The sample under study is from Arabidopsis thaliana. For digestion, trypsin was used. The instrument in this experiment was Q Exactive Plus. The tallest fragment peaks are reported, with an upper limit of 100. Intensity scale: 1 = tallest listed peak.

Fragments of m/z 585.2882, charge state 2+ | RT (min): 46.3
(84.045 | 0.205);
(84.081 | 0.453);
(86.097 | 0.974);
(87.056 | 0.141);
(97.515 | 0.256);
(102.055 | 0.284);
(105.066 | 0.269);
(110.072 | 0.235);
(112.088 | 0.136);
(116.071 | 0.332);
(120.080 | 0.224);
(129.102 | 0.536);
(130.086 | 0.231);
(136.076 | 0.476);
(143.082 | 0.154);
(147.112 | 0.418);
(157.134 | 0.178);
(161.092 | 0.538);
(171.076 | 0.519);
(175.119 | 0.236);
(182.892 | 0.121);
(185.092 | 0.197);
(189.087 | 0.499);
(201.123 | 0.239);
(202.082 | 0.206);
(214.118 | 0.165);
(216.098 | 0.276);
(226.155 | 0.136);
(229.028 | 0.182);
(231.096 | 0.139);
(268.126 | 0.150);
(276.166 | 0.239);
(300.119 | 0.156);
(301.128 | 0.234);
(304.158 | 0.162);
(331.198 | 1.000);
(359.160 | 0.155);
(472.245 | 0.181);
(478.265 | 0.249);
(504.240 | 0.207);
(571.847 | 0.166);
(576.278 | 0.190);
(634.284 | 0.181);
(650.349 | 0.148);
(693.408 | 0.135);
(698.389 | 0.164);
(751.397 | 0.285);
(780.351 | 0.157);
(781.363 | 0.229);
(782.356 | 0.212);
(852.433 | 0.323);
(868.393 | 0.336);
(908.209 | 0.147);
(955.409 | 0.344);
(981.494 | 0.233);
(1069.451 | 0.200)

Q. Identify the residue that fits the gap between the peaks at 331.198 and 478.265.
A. Difference 147.067, in line with phenylalanine (F) (residue mass 147.068).

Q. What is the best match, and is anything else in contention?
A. STETTTAFPSK
Confidence in the match: secure
Alternatives: none close

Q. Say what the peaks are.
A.
| m/z | ion |
|---|---|
| 331.198 | y3 |
| 161.092 | a2 |
| 129.102 | y1-H2O |
| 171.076 | b2-H2O |
| 189.087 | b2 |
| 84.081 | K-NH3 immonium |
| 147.112 | y1 |
| 751.397 | y7 |
| 102.055 | E immonium |
| 478.265 | y4 |
| 981.494 | y9 |
| 130.086 | y1-NH3 |
| 120.080 | F immonium |
| 84.045 | E-H2O immonium |
| 576.278 | precursor-H2O^2 |
| 300.119 | b3-H2O |
| 650.349 | y6 |